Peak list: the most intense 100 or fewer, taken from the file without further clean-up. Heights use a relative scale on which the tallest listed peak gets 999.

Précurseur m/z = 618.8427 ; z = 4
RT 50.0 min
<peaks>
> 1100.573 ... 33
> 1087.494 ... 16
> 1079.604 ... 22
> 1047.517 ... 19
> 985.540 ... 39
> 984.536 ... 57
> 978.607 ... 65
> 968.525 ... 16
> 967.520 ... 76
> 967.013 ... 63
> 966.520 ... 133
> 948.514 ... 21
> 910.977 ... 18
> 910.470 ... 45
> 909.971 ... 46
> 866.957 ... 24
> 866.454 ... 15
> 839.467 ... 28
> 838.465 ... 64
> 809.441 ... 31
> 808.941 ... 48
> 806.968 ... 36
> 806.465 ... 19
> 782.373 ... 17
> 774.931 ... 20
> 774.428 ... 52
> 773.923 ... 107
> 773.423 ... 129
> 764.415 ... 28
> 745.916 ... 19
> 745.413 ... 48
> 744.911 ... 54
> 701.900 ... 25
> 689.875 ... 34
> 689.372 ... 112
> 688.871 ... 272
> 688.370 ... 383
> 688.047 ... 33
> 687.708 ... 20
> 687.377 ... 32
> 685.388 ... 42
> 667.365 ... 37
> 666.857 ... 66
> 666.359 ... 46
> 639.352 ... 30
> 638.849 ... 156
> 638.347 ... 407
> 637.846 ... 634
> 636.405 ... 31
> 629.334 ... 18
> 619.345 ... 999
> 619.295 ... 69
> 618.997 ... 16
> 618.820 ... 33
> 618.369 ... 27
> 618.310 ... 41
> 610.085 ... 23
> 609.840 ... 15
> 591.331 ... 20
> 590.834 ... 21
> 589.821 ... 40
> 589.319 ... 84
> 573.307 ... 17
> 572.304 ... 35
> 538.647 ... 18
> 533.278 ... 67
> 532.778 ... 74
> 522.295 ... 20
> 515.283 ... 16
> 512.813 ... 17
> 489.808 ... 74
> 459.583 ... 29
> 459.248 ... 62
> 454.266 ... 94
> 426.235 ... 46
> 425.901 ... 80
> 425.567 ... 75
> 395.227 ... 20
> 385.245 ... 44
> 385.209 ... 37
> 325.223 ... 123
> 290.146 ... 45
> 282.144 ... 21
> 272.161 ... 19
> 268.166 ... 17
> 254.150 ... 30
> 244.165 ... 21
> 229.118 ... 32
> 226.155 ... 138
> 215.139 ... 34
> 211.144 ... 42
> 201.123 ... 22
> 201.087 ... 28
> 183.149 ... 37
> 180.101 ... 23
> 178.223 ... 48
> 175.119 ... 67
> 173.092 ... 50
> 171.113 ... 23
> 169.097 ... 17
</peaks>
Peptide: EAVLKLSDAGITPLFLTRQEDR
Chance of being right: 0.99
PTMs: none | Calculated mass: 2471.3384 Da | Precursor mass error: +1.3 ppm | Matched intensity: 62% | Protein: Collagen alpha-3(VI) chain (COL6A3, P12111)
Annotation: AV internal = 171.113; a2 = 173.092; y1 = 175.119; PL-28 internal = 183.149; b2 = 201.087; LS internal = 201.123; PL internal = 211.144; IT internal = 215.139; a3 = 272.161; b3-18 = 282.144; y2 = 290.146; b4-18 = 395.227; y10^3 = 425.567; y10^3 13C = 425.901; y10^3 13C2 = 426.235; y7^2 = 459.248; y8^2 = 532.778; y8^2 13C = 533.278; y9^2 = 589.319; y9^2 13C = 589.821; b12-18^2 = 590.834; b12-18^2 13C = 591.331; y10-17^2 = 629.334; b6-18 = 636.405; y10^2 = 637.846; y10^2 13C = 638.347; y10^2 13C2 = 638.849; y10^2 13C3 = 639.352; b19^3 = 685.388; y18^3 = 687.377; y18^3 13C = 687.708; y18^3 13C2 = 688.047; y11^2 = 688.370; y11^2 13C = 688.871; y11^2 13C2 = 689.372; y11^2 13C3 = 689.875; y12^2 = 744.911; y12^2 13C = 745.413; y12^2 13C2 = 745.916; y13-18^2 = 764.415; y13^2 = 773.423; y13^2 13C = 773.923; y13^2 13C2 = 774.428; y13^2 13C3 = 774.931; y14^2 = 808.941; y14^2 13C = 809.441; b8-18 = 838.465; b8-18 13C = 839.467; y15^2 = 866.454; y15^2 13C = 866.957; y16^2 = 909.971; y16^2 13C = 910.470; y16^2 13C2 = 910.977; y17^2 = 966.520; b10 = 984.536; b10 13C = 985.540; y8-17 = 1047.517; b11-18 = 1079.604

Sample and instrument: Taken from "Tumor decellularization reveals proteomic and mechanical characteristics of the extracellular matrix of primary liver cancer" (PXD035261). In terms of species, the sample is from Homo sapiens. Digestion protease: trypsin. Note that the data were acquired on Orbitrap Fusion Lumos with HCD fragmentation.